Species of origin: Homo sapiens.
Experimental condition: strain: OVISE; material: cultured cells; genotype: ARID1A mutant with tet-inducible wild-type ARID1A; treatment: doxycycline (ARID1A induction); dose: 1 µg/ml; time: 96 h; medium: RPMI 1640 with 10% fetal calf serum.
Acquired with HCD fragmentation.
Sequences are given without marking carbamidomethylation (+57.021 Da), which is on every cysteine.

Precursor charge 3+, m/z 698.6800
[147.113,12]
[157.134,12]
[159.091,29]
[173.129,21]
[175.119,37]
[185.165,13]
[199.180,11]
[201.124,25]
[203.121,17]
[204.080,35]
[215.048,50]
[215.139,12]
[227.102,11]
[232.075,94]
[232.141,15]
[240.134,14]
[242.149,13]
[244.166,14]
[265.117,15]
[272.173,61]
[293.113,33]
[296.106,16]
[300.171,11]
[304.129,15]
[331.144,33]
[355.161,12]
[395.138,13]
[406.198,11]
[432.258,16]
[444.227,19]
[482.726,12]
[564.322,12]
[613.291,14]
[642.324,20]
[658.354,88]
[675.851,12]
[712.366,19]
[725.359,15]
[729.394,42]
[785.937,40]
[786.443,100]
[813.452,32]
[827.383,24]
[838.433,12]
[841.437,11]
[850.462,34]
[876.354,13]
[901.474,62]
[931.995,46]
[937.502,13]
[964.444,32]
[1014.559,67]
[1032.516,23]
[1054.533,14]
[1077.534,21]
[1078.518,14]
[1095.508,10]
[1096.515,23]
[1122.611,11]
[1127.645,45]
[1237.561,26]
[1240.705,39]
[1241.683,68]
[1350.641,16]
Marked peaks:
- y1, 175.119
- a2, 204.080
- PE internal, 227.102
- b2, 232.075
- y2, 232.141
- YE-CO internal, 265.117
- YE internal, 293.113
- LGC internal, 331.144
- b3, 395.138
- YEL internal, 406.198
- y4, 432.258
- LGCL internal, 444.227
- y10(2+), 564.322
- y6, 658.354
- y13(2+), 729.394
- y14(2+), 785.937
- y7, 786.443
- y15(2+), 850.462
- y8, 901.474
- y16(2+), 931.995
- y9, 1014.559
- y10, 1127.645
Match: ACYELGCLLLDKPETVGR, probability 99%
PTMs: only the fixed ones | Chemical formula: C90H148N24O29S2 | Calculated monoisotopic mass: 2093.0285 Da | Mass error: -5.0 ppm | Explained intensity: 50% | Cleavages seen: 12 of 17 | From protein: Tetratricopeptide repeat protein 39C (TTC39C, Q8N584) | Protein's organism: Homo sapiens | Neutral mass: 2093.018 Da | Residues the ladder does not order: A1-C2, G6-L8, P13-E14, T15-V16
Likely co-fragmented peptide: ISMFCHVNPEQVICIHDVSSTYR (4+), giving b2 201.124, y5 613.291, y6 712.366, y8 964.444, y9 1077.534, y10 1237.561, y11 1350.641